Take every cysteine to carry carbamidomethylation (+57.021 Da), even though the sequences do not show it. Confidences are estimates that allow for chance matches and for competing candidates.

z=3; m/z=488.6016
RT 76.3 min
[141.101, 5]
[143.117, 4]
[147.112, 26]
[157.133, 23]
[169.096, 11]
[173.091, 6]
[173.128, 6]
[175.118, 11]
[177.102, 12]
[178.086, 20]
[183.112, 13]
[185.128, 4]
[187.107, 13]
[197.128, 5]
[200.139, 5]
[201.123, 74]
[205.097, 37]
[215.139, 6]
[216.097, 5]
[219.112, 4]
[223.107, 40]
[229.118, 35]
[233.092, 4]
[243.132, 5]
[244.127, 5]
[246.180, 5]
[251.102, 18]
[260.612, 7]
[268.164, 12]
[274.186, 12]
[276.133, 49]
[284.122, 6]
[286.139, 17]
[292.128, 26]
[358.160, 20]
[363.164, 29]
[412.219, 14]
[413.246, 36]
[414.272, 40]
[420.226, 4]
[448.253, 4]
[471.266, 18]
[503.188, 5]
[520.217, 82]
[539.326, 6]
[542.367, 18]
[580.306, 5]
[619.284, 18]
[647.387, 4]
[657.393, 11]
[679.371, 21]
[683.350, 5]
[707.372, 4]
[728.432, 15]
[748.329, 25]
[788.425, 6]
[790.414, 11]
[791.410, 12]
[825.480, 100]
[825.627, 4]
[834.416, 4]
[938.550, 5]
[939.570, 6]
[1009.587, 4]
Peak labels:
147.112 y1
246.180 y2
414.272 y4
542.367 y5
657.393 y6
728.432 y7
825.480 y8
413.246 y8++
938.550 y9
1009.587 y10
251.102 b2
233.092 b2-H2O
223.107 a2
268.164 internal PAV
276.133 internal GFA
284.122 internal PAD
292.128 internal SGF
363.164 internal SGFA
412.219 internal PADK
580.306 internal PADKPA
Candidate: YSGFALPADKPAVK
Posterior probability: 0.99
Alternative assignments: none close
Molecular formula: C69H106N16O19
Monoisotopic mass: 1462.7820 Da
Precursor error: +0.7 ppm
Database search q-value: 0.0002
Observed mass: 1462.783 Da
Residues whose order the peaks leave open: Y1-S2, G3-F4, P11-A12

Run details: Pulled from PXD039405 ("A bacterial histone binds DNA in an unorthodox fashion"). Recorded for this sample: organism: Bdellovibrio bacteriovorus; material: cells; extract: whole cell extract; method: Q Exactive, HCD, 120 min gradient. For digestion, trypsin was used. Fragmentation used: HCD.